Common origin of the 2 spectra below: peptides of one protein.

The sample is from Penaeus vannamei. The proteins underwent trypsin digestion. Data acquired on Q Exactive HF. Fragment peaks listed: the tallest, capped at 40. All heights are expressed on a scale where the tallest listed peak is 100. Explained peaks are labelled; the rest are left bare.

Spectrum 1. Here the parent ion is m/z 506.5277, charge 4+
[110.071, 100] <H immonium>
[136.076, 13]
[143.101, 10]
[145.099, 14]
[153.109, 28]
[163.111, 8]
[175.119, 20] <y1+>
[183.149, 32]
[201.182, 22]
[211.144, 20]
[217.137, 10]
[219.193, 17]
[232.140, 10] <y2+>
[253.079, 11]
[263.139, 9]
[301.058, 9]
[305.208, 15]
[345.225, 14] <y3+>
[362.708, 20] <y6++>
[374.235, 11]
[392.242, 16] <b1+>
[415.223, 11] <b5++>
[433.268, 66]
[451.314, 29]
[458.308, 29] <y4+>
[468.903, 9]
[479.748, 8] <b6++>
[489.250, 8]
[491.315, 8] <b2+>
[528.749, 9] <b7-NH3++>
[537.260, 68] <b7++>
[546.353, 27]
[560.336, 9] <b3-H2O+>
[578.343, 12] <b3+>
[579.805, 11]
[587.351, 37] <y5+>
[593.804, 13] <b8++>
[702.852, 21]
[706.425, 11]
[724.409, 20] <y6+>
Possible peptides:
- (+304.21)-SVSHNEDILHEIIGR	99%

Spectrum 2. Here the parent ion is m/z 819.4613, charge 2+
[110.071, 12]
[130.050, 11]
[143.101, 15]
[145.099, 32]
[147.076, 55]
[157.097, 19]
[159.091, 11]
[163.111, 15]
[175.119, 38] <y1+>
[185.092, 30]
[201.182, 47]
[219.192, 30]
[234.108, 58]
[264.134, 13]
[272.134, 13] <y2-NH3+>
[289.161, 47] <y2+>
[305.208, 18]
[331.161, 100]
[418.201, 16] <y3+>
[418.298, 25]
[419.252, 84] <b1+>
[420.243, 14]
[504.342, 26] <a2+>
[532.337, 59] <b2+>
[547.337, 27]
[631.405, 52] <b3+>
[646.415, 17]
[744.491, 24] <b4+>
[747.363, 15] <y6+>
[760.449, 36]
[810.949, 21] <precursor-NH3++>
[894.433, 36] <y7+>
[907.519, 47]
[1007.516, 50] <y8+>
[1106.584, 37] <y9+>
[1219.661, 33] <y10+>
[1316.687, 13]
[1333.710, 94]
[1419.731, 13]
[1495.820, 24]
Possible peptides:
- (+304.21)-NLVIFTVEENR	99%

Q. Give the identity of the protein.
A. Uncharacterized protein (C7M84_024192, A0A423U1P7).

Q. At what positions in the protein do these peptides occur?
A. SVSHNEDILHEIIGR (225-239), NLVIFTVEENR (357-367).

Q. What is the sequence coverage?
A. 26 out of 461 residues (6%).